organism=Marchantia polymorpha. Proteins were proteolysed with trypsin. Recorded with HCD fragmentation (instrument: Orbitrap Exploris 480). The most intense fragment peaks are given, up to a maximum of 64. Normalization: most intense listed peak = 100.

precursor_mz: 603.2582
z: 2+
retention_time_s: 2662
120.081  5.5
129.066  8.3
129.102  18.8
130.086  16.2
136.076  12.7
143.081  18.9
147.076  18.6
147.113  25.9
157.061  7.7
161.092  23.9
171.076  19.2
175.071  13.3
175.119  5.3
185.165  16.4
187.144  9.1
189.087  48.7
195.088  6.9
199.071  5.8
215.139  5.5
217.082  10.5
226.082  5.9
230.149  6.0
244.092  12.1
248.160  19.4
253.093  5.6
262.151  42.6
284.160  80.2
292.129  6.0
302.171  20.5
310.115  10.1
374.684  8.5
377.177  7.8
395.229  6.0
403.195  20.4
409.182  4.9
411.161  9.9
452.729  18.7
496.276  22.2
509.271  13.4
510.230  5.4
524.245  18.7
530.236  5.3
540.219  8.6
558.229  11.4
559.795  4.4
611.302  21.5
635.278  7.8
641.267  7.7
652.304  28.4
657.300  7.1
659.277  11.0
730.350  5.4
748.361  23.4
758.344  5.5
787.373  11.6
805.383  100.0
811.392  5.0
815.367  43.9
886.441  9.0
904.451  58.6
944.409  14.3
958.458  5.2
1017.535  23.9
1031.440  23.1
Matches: {"SSSEYQFDSR": "99%"}
Mods: none; Error: +1.8 ppm; Explained intensity: 24%; Cleavages seen: 8 of 9; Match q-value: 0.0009; From protein: non-specific serine/threonine protein kinase (AXG93_4170s1090, A0A176VL24); Location: 542-551; Protein's organism: Marchantia polymorpha; Termini: one end was not made by the enzyme; Order not shown by the fragments: none
Peak assignments: 120.081 imm. F | 136.076 imm. Y | 147.076 a2 | 157.061 b2-H2O | 175.071 b2 | 175.119 y1 | 244.092 b3-H2O | 262.151 y2 | 377.177 y3 | 524.245 y4 | 635.278 y5-NH3 | 652.304 y5 | 815.367 y6 | 944.409 y7 | 1031.440 y8